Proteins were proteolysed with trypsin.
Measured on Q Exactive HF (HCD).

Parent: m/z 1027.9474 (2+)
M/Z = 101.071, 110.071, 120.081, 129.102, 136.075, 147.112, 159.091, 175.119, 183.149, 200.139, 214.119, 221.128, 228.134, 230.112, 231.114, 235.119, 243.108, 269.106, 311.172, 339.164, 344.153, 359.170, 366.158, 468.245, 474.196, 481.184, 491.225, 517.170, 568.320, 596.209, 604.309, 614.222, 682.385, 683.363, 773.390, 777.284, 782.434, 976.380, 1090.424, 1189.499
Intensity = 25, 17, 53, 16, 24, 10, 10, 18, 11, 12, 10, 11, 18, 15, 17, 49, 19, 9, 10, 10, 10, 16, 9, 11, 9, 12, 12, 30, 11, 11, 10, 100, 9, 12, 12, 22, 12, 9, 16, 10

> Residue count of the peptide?
Residue count: 17.

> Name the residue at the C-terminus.
Aspartate (D).

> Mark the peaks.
[(101.071, "Q immonium"), (110.071, "H immonium"), (120.081, "F immonium"), (136.075, "Y immonium"), (200.139, "int NL-CO"), (214.119, "int VN"), (221.128, "a2"), (228.134, "int NL"), (230.112, "int TQ"), (231.114, "b2-H2O"), (235.119, "int PH"), (243.108, "int QN"), (269.106, "int HM"), (359.170, "b3-H2O"), (366.158, "int PHM"), (474.196, "b4-NH3"), (481.184, "int PHMD"), (491.225, "b4"), (517.170, "y4"), (596.209, "y5-H2O"), (604.309, "b5"), (614.222, "y5"), (777.284, "y6"), (976.380, "y8"), (1090.424, "y9"), (1189.499, "y10")]

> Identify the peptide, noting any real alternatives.
1) FTQNLDFVNAQYPHMDD - 0.99

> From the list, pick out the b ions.
b4 and b5.

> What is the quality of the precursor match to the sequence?
Against the calculated m/z of 1027.9493, the error is -1.8 ppm.